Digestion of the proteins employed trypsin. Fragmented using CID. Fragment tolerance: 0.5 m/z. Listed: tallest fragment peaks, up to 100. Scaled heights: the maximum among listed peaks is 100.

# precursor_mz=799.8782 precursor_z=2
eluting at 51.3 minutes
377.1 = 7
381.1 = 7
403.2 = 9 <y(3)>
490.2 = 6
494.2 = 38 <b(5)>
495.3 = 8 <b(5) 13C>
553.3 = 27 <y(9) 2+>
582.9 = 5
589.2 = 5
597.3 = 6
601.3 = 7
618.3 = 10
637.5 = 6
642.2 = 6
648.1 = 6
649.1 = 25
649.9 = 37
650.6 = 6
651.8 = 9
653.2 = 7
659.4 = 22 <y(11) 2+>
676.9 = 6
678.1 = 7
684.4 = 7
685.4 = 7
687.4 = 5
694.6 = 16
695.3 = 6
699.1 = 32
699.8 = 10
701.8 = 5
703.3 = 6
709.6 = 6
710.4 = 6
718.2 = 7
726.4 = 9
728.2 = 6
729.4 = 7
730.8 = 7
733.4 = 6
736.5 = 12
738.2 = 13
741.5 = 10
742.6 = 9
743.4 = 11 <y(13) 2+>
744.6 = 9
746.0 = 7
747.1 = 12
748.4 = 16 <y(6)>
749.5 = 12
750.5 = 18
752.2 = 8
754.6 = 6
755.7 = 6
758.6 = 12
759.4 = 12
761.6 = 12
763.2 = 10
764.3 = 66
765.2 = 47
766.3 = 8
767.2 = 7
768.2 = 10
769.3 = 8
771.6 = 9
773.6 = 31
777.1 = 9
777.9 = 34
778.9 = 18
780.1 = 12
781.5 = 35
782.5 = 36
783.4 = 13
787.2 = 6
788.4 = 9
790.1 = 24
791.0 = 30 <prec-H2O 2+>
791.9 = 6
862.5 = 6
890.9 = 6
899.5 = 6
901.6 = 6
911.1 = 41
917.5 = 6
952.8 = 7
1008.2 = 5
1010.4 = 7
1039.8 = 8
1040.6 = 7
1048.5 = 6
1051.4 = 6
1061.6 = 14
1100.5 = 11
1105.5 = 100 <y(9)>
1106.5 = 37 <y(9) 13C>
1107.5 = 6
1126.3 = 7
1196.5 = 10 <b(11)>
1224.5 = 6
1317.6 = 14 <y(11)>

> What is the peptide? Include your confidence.
IPAPDPPYTEDMPR - 0.99

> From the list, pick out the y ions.
y3, y6, y9, y11 and y13.

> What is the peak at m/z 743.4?
m/z 743.4 is labelled y(13) 2+, which refers to the last 13 residues (PAPDPPYTEDMPR), charge 2+.

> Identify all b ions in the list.
b5 and b11.